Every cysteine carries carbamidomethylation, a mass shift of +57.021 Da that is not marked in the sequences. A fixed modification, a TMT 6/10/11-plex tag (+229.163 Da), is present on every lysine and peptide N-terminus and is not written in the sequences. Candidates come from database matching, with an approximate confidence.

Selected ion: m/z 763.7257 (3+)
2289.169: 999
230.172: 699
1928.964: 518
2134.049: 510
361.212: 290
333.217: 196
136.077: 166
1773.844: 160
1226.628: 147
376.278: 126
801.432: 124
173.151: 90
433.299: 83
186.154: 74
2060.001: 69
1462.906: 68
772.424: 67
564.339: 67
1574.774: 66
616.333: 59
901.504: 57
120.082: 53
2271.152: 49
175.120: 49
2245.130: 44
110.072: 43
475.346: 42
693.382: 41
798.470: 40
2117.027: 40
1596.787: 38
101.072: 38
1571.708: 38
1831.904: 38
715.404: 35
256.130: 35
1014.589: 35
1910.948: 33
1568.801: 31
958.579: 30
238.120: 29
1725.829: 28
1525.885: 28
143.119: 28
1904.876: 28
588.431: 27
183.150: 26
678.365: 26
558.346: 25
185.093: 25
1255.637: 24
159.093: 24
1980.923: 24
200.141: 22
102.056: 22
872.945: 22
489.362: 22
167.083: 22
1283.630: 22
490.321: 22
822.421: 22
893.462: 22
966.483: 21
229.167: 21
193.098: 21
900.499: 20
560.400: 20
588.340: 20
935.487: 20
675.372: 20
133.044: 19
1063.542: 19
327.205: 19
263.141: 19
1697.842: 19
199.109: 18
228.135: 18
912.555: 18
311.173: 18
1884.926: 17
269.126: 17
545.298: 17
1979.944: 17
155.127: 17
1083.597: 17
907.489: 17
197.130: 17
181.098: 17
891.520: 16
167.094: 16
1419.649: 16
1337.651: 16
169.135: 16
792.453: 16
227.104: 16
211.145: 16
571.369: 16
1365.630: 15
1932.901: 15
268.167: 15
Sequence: unidentified

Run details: Source species: Cupriavidus necator H16. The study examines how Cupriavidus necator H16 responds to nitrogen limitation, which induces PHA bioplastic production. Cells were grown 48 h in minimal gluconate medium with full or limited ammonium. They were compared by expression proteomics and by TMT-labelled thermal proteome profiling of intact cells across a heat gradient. Sample conditions: strain: H16; material: cells. The peptides result from digestion with trypsin. MS instrument: Q Exactive. Where isotope peaks gave a fragment's charge, it was converted to its singly charged m/z.